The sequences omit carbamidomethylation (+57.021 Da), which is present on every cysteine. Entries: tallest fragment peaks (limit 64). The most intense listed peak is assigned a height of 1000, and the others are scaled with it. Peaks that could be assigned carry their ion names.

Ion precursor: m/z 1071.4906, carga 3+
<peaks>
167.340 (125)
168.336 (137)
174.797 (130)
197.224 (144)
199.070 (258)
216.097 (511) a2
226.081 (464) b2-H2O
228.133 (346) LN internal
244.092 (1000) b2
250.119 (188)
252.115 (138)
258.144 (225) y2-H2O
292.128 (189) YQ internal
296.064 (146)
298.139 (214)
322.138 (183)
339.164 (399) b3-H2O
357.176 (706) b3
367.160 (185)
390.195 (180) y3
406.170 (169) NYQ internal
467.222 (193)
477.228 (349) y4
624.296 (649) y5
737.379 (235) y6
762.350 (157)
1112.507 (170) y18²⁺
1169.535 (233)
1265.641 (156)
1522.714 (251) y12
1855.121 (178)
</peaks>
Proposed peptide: NELNYQNIEIQSEDGRYDFFIFSNEK [high]
Molecular formula: C143H206N36O49
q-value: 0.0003
Source protein: Uncharacterized protein (Fjoh_3728, A5FDH7)
Location: 170-195
Organism: Flavobacterium johnsoniae
Observed mass: 3211.450 Da

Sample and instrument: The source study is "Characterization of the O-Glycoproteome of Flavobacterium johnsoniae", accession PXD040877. Taxonomy: Flavobacterium johnsoniae UW101. The study characterises the O-glycoproteome of the gliding Bacteroidota bacterium Flavobacterium johnsoniae, identifying glycosylation sites and the major glycan structure. Cells were fractionated into membrane (cell envelope), soluble and culture fluid fractions. Each fraction was separated by SDS-PAGE into 12 bands and analysed. Conditions of this sample: strain: UW101; material: soluble fraction; extract: SDS-PAGE gel bands, trypsin digest. Protease used: trypsin. What were the spectra measured on? Orbitrap Fusion Lumos.